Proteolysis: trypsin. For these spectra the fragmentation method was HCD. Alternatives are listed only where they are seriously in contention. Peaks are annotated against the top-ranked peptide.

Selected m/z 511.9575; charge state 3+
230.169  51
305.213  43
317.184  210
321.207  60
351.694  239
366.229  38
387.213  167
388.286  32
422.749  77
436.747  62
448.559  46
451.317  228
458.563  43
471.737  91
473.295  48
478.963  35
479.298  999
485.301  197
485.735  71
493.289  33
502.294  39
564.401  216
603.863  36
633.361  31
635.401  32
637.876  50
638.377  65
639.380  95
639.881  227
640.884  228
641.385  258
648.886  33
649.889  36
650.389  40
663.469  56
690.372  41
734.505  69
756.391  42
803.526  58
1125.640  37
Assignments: 451.317 -> y1, 564.401 -> y2, 663.469 -> y3, 734.505 -> y4, 633.361 -> b3, 317.184 -> b3 2+, 485.735 -> b6 2+, 803.526 -> y5-H3PO4, 351.694 -> b4-H3PO4 2+, 387.213 -> b5-H3PO4 2+, 436.747 -> b6-H3PO4 2+, 493.289 -> b7-H3PO4 2+, 479.298 -> precursor-H3PO4 3+, 305.213 -> tag ion
Suggested sequence: [TMTpro]-RGDS[Phospho]AVLK[TMTpro]
Conf.: 99%
PTMs: a TMTpro tag on the N-terminus, phosphorylation on S4 and a TMTpro tag on K8; Chemical formula: C51[13C]14H115N14[15N]4O21P; Intensity explained: 56%; Cleavages seen: 5 of 7; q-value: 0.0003; Observed mass: 1532.851 Da; Order taken from the database: R1-D3